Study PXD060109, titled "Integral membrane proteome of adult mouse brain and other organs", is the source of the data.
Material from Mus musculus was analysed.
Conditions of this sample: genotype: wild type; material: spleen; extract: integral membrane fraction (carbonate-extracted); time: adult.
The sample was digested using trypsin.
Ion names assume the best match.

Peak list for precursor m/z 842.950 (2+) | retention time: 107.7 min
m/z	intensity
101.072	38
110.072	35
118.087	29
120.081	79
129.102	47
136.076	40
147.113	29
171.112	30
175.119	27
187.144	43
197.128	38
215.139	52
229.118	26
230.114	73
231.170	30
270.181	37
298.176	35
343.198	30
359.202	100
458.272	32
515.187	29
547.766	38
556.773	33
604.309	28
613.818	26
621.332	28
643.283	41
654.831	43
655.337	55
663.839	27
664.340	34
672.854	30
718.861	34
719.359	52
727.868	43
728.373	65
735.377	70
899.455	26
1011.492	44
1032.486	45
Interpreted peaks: 101.072 = immonium Q, 110.072 = immonium H, 118.087 = y1, 120.081 = immonium F, 231.170 = y2, 343.198 = internal LTQ, 515.187 = b4, 547.766 = b10-18^2+, 556.773 = b10^2+, 604.309 = b11-18^2+, 643.283 = b5, 654.831 = b12-18^2+, 655.337 = b12-18^2+ 13C, 663.839 = b12^2+, 664.340 = b12^2+ 13C, 718.861 = b13-18^2+, 719.359 = b13-17^2+, 727.868 = b13^2+, 728.373 = b13^2+ 13C, 1011.492 = b9
Best match: FDDHKGPTITLTQIV
Confidence in the match: confident
Calculated monoisotopic mass: 1683.8832 Da | Matched intensity: 49% | Cleavages seen: 7 of 14 | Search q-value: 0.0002 | Taxon: Mus musculus | Stretches of unproven order: F1-H4, G6-I9, L11-T12